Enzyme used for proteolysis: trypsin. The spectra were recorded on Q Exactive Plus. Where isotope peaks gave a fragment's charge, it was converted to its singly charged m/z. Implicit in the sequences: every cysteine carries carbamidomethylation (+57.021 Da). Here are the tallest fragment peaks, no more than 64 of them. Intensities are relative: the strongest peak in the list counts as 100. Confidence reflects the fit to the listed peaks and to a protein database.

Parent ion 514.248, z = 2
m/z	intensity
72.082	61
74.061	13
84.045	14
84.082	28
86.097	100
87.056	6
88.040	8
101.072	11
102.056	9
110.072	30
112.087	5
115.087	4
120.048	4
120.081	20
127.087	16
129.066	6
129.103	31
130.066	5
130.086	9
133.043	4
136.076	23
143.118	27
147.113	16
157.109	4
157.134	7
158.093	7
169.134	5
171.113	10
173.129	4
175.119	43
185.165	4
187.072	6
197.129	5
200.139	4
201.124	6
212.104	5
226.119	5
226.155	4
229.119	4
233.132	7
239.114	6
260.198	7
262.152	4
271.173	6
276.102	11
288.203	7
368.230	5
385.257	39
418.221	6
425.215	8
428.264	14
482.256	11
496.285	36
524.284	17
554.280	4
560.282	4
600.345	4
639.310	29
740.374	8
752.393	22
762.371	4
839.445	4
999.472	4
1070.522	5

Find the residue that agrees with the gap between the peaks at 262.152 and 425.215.
Gap 163.063: tyrosine (Y), residue mass 163.063.

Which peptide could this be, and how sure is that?
* GAM[+15.9949]LDVYSR: 99%

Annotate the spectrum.
immonium V at 72.08 | immonium L/I at 86.10 | immonium D at 88.04 | a2 at 101.07 | immonium R-NH3 at 112.09 | b2 at 129.07 | immonium Y at 136.08 | y1-H2O at 157.11 | y1-NH3 at 158.09 | y1 at 175.12 | int. LD-CO at 201.12 | b3-CH4SO at 212.10 | int. LD at 229.12 | y2 at 262.15 | b3 at 276.10 | y3 at 425.22 | y4 at 524.28 | y5 at 639.31 | y6 at 752.39

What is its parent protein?
Glyoxylate/hydroxypyruvate reductase A (ghrA, A0ABD0BKE7), residues 247 to 255.

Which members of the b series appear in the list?
b2 and b3.